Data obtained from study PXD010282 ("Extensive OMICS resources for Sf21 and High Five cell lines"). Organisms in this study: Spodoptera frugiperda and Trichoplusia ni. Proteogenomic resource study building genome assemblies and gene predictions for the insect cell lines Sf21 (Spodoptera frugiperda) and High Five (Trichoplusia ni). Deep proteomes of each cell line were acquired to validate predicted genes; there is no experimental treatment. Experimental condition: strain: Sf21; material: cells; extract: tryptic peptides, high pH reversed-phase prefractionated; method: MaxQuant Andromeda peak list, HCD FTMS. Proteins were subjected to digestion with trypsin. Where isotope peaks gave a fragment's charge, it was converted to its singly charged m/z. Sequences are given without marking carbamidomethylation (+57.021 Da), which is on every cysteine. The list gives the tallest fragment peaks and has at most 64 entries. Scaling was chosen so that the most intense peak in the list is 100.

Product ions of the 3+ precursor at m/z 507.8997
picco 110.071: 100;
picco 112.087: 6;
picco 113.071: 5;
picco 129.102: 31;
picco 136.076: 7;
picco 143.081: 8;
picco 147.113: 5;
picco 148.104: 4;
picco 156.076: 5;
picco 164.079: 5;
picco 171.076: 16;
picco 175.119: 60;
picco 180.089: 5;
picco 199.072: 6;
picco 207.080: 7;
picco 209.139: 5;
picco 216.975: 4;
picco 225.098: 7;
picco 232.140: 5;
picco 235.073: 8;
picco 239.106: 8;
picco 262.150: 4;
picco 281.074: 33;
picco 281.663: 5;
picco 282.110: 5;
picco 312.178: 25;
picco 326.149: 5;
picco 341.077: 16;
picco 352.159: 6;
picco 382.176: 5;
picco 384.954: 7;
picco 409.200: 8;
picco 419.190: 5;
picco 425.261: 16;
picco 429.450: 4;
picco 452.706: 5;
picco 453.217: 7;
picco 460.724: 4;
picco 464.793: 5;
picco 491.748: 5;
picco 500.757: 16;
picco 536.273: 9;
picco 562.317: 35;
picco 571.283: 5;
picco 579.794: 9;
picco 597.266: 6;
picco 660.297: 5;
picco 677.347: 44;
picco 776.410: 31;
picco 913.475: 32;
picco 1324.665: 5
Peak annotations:
175.119,y1 +R
312.178,y2 +H
425.261,y3 +I
562.317,y4 +H
281.663,y4++
677.347,y5 +D
776.410,y6 +V
913.475,y7 +H
500.757,y8++ +S
536.273,y9++ +A
579.794,y10++ +S
235.073,b2 +M[+15.9949]S
491.748,y8-H2O++
571.283,y10-NH3++
171.076,b2-CH4SO
207.080,a2
225.098,internal SH
352.159,internal HVD
110.071,imm H
112.087,imm R-NH3
Interpretation: M[+15.9949]SESASHVDHIHR
Probability correct: 0.99
Molecular formula: C61H96N22O22S
Theoretical neutral mass: 1520.6790 Da
Share of listed intensity explained: 66%